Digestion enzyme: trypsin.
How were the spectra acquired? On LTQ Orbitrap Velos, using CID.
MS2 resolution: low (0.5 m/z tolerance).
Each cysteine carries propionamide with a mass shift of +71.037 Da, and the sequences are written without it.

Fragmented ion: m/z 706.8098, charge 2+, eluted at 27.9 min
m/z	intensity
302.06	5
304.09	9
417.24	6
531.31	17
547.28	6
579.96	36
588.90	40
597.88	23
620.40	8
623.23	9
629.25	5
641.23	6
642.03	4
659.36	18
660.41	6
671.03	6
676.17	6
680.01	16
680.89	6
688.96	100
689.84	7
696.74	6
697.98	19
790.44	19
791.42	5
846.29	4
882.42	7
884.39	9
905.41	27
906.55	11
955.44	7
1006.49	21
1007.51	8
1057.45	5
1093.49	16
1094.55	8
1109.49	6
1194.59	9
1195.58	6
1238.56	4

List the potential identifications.
MSTSTDMQNIER, 99%

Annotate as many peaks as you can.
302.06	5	b3-18
304.09	9	y2
417.24	6	y3
531.31	17	y4
547.28	6	y9^2
579.96	36	?
588.90	40	y10-18^2
597.88	23	y10^2
620.40	8	?
623.23	9	b6
629.25	5	?
641.23	6	?
642.03	4	?
659.36	18	y5
660.41	6	y5 13C
671.03	6	?
676.17	6	?
680.01	16	?
680.89	6	?
688.96	100	?
689.84	7	?
696.74	6	?
697.98	19	precursor-18^2
790.44	19	y6
791.42	5	y6 13C
846.29	4	?
882.42	7	b8
884.39	9	?
905.41	27	y7
906.55	11	y7 13C
955.44	7	?
1006.49	21	y8
1007.51	8	y8 13C
1057.45	5	?
1093.49	16	y9
1094.55	8	y9 13C
1109.49	6	b10
1194.59	9	y10
1195.58	6	y10 13C
1238.56	4	b11